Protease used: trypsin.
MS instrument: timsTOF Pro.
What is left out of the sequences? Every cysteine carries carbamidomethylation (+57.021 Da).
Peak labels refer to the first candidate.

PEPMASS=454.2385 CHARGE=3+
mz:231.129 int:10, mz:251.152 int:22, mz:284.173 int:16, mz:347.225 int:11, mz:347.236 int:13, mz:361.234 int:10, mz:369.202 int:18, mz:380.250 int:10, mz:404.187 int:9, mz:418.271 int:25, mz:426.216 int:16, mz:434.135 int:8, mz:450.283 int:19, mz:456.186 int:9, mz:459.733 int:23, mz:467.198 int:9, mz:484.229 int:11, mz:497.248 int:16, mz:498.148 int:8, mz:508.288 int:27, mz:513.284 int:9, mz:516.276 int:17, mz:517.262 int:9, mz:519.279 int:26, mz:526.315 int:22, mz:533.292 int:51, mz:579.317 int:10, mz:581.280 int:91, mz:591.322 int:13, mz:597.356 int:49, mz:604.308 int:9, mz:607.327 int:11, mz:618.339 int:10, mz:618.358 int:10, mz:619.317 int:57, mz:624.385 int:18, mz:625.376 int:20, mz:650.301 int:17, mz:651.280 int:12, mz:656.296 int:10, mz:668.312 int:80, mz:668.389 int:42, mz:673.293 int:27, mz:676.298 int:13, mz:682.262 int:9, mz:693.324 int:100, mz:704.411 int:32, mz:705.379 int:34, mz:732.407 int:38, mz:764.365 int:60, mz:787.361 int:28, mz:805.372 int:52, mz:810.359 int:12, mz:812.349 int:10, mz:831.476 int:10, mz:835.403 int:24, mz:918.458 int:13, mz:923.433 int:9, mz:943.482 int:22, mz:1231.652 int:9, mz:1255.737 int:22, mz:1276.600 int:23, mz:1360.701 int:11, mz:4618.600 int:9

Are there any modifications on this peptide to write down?
No.

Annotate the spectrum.
369.20 (y3), 484.23 (y4), 581.28 (y5), 668.31 (y6), 805.37 (y7), 918.46 (y8), 459.73 (y8(2+)), 516.28 (y9(2+)), 1231.65 (y11), 467.20 (y4-NH3), 650.30 (y6-H2O), 651.28 (y6-NH3), 787.36 (y7-H2O), 607.33 (y11-H2O(2+)), 1360.70 (precursor)

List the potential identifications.
ESLIIHSPDGHR
Confidence in the match: 0.99